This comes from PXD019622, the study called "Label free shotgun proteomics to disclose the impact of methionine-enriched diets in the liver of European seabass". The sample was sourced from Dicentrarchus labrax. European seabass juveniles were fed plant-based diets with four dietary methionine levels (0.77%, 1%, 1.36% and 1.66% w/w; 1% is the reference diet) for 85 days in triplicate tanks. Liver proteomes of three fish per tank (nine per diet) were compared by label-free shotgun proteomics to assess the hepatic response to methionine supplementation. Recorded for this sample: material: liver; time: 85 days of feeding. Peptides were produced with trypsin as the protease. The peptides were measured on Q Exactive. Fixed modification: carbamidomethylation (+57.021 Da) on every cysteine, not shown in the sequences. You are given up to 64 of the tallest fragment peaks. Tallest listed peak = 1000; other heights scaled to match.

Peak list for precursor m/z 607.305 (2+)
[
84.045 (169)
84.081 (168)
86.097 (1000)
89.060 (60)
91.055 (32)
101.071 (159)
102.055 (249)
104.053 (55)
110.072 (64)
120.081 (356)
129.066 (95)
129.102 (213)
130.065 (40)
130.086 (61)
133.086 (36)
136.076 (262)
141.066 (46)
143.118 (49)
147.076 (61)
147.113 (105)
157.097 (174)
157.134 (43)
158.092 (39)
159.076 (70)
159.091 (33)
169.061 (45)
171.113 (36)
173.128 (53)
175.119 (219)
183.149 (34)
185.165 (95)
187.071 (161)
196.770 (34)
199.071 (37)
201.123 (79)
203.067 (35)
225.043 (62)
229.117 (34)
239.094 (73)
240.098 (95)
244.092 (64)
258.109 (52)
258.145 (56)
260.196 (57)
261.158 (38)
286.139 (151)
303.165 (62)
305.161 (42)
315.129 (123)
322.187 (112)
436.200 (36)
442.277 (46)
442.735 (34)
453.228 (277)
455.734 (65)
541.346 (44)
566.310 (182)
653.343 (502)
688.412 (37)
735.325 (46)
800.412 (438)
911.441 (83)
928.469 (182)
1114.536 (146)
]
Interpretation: VGEQFSLMFR
Estimated confidence: very strong, 99%
Alternatives: none close
Chemical formula: C55H84N14O15S
Calculated mass: 1212.5961 Da
Share of listed intensity explained: 73%
Source protein: Tubulin beta chain (TUB, E6ZF69)
Organism: Dicentrarchus labrax
Observed mass: 1212.595 Da
Order not fixed by the main ion series: none
Identified fragments:
[
84.045 (169) (imm E-H2O)
84.081 (168) (?)
86.097 (1000) (imm L/I)
89.060 (60) (?)
91.055 (32) (?)
101.071 (159) (imm Q)
102.055 (249) (imm E)
104.053 (55) (imm M)
110.072 (64) (?)
120.081 (356) (imm F)
129.066 (95) (?)
129.102 (213) (a2)
130.065 (40) (?)
130.086 (61) (?)
133.086 (36) (?)
136.076 (262) (?)
141.066 (46) (?)
143.118 (49) (?)
147.076 (61) (?)
147.113 (105) (?)
157.097 (174) (b2)
157.134 (43) (?)
158.092 (39) (y1-NH3)
159.076 (70) (int(GE-CO))
159.091 (33) (?)
169.061 (45) (int(GE-H2O))
171.113 (36) (?)
173.128 (53) (int(SL-CO))
175.119 (219) (y1)
183.149 (34) (?)
185.165 (95) (?)
187.071 (161) (int(GE))
196.770 (34) (?)
199.071 (37) (?)
201.123 (79) (int(SL))
203.067 (35) (?)
225.043 (62) (?)
229.117 (34) (?)
239.094 (73) (?)
240.098 (95) (int(EQ-H2O))
244.092 (64) (?)
258.109 (52) (int(EQ))
258.145 (56) (a3)
260.196 (57) (?)
261.158 (38) (?)
286.139 (151) (b3)
303.165 (62) (?)
305.161 (42) (y2-NH3)
315.129 (123) (int(GEQ))
322.187 (112) (y2)
436.200 (36) (y3-NH3)
442.277 (46) (?)
442.735 (34) (?)
453.228 (277) (y3)
455.734 (65) (y7-H2O^2)
541.346 (44) (?)
566.310 (182) (y4)
653.343 (502) (y5)
688.412 (37) (?)
735.325 (46) (?)
800.412 (438) (y6)
911.441 (83) (y7-NH3)
928.469 (182) (y7)
1114.536 (146) (y9)
]